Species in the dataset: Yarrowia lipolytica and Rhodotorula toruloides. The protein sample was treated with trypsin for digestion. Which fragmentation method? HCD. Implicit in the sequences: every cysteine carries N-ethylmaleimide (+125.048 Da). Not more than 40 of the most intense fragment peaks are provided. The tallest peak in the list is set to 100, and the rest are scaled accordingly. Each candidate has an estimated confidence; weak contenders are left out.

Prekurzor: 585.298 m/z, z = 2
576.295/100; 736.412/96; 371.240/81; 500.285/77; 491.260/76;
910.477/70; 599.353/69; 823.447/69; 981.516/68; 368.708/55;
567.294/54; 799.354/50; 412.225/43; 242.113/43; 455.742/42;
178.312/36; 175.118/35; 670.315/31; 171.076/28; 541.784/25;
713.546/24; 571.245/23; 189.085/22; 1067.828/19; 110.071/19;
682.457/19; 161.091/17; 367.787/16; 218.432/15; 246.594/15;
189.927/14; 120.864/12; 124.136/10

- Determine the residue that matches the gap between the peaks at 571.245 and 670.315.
  Delta = 99.070; match: valine (V) (residue mass 99.068).

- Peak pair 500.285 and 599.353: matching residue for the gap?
  That is a gap of 99.068, so it matches valine (V) (residue mass 99.068).

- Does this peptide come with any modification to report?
  No reportable modification.

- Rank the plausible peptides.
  {"STASSHVEPVR": 0.99}

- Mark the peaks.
  110.071: imm(H)
161.091: a2
171.076: b2-H2O
175.118: y1
189.085: b2
242.113: b3-H2O
368.708: y6++
371.240: y3
412.225: y7++
455.742: y8++
491.260: y9++
500.285: y4
541.784: y10++
571.245: b6
576.295: p-H2O++
599.353: y5
670.315: b7
736.412: y6
799.354: b8
823.447: y7
910.477: y8
981.516: y9

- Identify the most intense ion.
  m/z 576.295 is assigned as p-H2O++, that is, the whole peptide after loss of water.

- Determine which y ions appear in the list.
  y1, y3, y4, y5, y6, y7, y8, y9 and y10.